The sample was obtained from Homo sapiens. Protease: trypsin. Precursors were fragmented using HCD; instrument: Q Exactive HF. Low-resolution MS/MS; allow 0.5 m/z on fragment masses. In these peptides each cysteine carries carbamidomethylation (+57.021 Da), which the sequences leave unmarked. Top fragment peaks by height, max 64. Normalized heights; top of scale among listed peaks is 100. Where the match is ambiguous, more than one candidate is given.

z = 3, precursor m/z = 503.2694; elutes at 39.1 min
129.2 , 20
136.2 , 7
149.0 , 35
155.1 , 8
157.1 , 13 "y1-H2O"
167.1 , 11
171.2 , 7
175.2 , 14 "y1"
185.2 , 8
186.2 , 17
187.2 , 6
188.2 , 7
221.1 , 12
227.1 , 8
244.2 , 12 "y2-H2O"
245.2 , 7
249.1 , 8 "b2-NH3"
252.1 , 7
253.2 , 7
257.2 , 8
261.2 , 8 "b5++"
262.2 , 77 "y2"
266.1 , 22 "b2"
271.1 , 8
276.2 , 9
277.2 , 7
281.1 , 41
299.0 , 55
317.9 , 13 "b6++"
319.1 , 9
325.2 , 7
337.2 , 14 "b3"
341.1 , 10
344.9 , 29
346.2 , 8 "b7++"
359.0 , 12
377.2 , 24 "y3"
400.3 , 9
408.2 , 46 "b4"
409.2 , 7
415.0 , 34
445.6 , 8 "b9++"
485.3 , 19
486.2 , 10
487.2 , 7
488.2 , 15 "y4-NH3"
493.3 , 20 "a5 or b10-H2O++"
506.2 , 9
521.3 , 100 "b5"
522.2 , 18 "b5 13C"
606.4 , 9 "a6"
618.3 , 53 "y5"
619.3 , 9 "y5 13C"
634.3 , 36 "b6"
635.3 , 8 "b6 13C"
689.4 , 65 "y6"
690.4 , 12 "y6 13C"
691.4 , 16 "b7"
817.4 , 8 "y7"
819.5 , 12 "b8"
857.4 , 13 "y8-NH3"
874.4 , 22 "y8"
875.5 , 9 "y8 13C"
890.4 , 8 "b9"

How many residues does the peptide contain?
14 amino acid residues.

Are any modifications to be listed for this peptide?
Modifications to report: none.

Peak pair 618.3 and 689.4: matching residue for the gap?
It works out to 71.1, which fits alanine (A) (residue mass 71.0).

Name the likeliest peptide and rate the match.
HQAALLGQALQDSR, 0.99

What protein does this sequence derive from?
Thioredoxin reductase 1, cytoplasmic (TXNRD1, Q16881), residues 221 to 234.

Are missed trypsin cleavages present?
Zero.